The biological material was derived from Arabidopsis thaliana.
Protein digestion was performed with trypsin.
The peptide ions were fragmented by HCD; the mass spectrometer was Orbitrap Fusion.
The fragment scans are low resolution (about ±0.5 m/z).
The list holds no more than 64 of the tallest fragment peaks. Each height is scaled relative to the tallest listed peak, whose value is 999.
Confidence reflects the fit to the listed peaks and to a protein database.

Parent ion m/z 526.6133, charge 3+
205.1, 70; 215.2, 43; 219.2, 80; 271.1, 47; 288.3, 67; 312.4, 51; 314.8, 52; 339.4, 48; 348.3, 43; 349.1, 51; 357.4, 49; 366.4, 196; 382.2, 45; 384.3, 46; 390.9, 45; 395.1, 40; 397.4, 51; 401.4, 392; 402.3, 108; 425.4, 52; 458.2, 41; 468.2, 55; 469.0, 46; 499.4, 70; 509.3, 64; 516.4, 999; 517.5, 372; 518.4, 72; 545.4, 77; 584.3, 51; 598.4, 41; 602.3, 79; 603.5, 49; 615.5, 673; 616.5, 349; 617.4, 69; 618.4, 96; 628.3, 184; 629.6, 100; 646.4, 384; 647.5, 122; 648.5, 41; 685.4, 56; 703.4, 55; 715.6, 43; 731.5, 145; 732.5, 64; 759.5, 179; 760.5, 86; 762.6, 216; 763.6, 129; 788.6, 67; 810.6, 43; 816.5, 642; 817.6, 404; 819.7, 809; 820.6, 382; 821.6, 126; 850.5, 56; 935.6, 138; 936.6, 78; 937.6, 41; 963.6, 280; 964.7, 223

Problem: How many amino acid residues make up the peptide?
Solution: 14 residues long.

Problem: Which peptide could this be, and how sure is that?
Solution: GDRESTLGFVDLLR 0.99

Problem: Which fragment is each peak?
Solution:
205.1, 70 ?; 215.2, 43 ?; 219.2, 80 ?; 271.1, 47 ?; 288.3, 67 y(2); 312.4, 51 ?; 314.8, 52 ?; 339.4, 48 ?; 348.3, 43 ?; 349.1, 51 ?; 357.4, 49 ?; 366.4, 196 ?; 382.2, 45 ?; 384.3, 46 ?; 390.9, 45 ?; 395.1, 40 ?; 397.4, 51 ?; 401.4, 392 y(3); 402.3, 108 y(3) isotope; 425.4, 52 ?; 458.2, 41 b(4); 468.2, 55 ?; 469.0, 46 ?; 499.4, 70 y(4)-17; 509.3, 64 ?; 516.4, 999 y(4); 517.5, 372 ?; 518.4, 72 ?; 545.4, 77 b(5); 584.3, 51 ?; 598.4, 41 ?; 602.3, 79 ?; 603.5, 49 ?; 615.5, 673 y(5); 616.5, 349 y(5) isotope; 617.4, 69 ?; 618.4, 96 a(6); 628.3, 184 b(6)-18; 629.6, 100 ?; 646.4, 384 b(6); 647.5, 122 b(6) isotope; 648.5, 41 ?; 685.4, 56 ?; 703.4, 55 ?; 715.6, 43 ?; 731.5, 145 a(7); 732.5, 64 ?; 759.5, 179 b(7); 760.5, 86 b(7) isotope; 762.6, 216 y(6); 763.6, 129 y(6) isotope; 788.6, 67 ?; 810.6, 43 ?; 816.5, 642 b(8); 817.6, 404 b(8) isotope; 819.7, 809 y(7); 820.6, 382 y(7) isotope; 821.6, 126 ?; 850.5, 56 ?; 935.6, 138 a(9); 936.6, 78 ?; 937.6, 41 ?; 963.6, 280 b(9); 964.7, 223 ?

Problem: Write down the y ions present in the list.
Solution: y2, y3, y4, y5, y6 and y7.

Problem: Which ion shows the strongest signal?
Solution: The m/z 516.4 peak is y(4), meaning the last 4 residues (DLLR), charge 1+.

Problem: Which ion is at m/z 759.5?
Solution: The peak at m/z 759.5 is b(7): the first 7 residues (GDRESTL), charge 1+.

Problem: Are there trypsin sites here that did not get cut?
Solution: Total missed: 1 (after R3).